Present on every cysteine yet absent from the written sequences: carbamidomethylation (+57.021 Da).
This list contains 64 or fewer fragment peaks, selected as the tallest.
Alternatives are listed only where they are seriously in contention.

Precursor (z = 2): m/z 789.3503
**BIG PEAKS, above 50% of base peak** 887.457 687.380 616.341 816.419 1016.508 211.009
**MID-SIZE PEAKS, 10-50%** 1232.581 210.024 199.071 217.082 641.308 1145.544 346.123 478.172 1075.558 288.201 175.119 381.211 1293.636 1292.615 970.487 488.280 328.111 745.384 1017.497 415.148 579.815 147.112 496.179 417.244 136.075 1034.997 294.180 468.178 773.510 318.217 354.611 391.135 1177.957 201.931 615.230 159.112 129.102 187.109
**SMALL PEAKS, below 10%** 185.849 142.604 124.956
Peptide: ESESEEAEAGAAELR
P(correct): 99%
Next best: none
PTMs: none | Calculated mass: 1576.6853 Da | Precursor error: +0.5 ppm | Intensity explained: 56% | Bonds covered: 12 of 14 | Source protein: Zinc finger protein 579 (ZNF579, Q8NAF0) | Residues: 193-207 | Observed mass: 1576.686 Da | Residues whose order the peaks leave open: E1-S2, G10-A11
Peak annotations: 175.119 -> y1; 288.201 -> y2; 417.244 -> y3; 488.280 -> y4; 616.341 -> y6; 687.380 -> y7; 816.419 -> y8; 887.457 -> y9; 1016.508 -> y10; 1145.544 -> y11; 1232.581 -> y12; 217.082 -> b2; 346.123 -> b3; 199.071 -> b2-18; 328.111 -> b3-18; 415.148 -> b4-18

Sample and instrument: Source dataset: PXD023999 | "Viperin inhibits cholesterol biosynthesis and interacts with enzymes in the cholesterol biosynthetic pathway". Organism(s): Homo sapiens. Experimental condition: strain: HEK293T; material: cells; genotype: 3x-FLAG empty vector; treatment: anti-FLAG pull-down; extract: anti-FLAG immunoprecipitation. Digested with trypsin. Setup: Orbitrap Fusion, HCD.